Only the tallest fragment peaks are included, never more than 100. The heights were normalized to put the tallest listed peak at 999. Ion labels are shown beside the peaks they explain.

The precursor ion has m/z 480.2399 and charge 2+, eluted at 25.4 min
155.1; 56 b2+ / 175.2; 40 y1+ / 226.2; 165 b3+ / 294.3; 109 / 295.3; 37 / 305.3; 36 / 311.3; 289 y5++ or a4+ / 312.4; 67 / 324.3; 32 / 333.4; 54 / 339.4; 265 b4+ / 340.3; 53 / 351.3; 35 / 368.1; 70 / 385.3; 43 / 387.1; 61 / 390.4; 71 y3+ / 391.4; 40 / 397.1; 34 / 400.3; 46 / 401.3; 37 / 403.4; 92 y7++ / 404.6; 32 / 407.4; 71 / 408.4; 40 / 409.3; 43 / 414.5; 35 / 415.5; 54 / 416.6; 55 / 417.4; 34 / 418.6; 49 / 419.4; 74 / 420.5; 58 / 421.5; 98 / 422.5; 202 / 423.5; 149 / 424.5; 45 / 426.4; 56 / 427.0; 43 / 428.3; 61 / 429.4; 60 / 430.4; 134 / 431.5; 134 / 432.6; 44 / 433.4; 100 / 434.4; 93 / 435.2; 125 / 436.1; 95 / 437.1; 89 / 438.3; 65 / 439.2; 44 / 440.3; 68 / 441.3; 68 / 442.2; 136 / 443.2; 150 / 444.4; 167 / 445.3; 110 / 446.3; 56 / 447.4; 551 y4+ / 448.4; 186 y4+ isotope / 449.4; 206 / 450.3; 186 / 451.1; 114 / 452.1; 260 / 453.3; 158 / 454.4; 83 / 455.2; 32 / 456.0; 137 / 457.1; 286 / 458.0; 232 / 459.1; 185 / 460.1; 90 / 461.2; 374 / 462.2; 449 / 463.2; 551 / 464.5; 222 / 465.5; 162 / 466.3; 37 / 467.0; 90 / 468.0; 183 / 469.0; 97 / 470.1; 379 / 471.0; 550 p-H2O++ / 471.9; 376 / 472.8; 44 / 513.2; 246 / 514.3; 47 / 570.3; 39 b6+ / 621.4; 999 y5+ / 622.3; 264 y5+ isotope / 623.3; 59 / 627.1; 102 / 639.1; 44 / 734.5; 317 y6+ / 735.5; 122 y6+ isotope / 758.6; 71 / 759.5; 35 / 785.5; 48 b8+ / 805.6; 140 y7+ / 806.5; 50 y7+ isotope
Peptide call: GPALC(+71.04)GSQR (90%)
Modified residues: propionamide on C5
Molecular formula: C38H66N14O13S
Calculated monoisotopic mass: 958.4654 Da
Error: -0.2 ppm
Share of listed intensity explained: 32%
Backbone bonds with an ion: 6 of 8
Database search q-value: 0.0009
Source protein: Latent-transforming growth factor beta-binding protein 4 (LTBP4, Q8N2S1)
Position in protein: 969-977
Order not fixed by the main ion series: G1-P2, S7-Q8

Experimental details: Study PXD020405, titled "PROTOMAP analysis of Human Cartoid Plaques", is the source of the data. Biological source: Homo sapiens. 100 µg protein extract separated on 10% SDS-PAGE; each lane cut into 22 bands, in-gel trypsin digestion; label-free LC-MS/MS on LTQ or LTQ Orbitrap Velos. Recorded for this sample: material: carotid atherosclerotic plaque tissue; clinical group: carotid atherosclerosis; method: SDS-PAGE in-gel tryptic digest, label-free LC-MS/MS; fraction: gel band 2. The protease here was trypsin. Fragmentation by CID. The fragment scans are low resolution (about ±0.5 m/z).